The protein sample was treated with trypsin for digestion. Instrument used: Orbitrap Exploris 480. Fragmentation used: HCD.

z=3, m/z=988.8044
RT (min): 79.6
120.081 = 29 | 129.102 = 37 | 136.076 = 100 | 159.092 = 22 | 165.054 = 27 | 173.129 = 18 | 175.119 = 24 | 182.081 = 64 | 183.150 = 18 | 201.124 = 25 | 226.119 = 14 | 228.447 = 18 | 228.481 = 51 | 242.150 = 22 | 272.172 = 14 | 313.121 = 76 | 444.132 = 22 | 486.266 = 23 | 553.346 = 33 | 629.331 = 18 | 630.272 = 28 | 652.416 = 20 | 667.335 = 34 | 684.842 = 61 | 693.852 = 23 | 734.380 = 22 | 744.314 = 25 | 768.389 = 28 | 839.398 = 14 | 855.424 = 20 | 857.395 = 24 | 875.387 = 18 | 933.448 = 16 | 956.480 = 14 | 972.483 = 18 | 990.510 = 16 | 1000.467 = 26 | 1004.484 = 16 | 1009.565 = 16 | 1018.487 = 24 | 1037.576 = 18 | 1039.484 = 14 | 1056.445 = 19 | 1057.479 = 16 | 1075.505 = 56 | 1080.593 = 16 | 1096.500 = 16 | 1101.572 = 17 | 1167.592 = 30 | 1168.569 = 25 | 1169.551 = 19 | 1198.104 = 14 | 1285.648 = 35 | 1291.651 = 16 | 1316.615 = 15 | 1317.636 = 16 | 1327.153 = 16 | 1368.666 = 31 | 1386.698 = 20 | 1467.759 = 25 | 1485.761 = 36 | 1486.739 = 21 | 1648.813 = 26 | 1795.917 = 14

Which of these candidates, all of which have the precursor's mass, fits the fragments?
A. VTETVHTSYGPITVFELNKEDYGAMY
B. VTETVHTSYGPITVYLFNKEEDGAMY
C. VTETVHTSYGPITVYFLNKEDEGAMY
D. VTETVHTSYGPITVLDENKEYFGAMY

C, i.e. VTETVHTSYGPITVYFLNKEDEGAMY.

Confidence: high, 99%
Peak assignments: 182.081 = y1 +Y | 313.121 = y2 +M | 1056.445 = y9 | 201.124 = b2 +VT | 667.335 = b6 | 768.389 = b7 +T | 855.424 = b8 +S | 1018.487 = b9 +Y | 1075.505 = b10 +G | 1285.648 = b12 +PI | 1386.698 = b13 +T | 693.852 = b13²⁺ | 1485.761 = b14 +V | 1648.813 = b15 +Y | 1795.917 = b16 +F | 1198.104 = b21²⁺ | 1000.467 = b9-H2O | 1057.479 = b10-H2O | 1368.666 = b13-H2O | 684.842 = b13-H2O²⁺ | 1467.759 = b14-H2O | 734.380 = b14-H2O²⁺ | 1317.636 = b24-H2O²⁺ | 173.129 = a2 | 120.081 = imm(F) | 136.076 = imm(Y)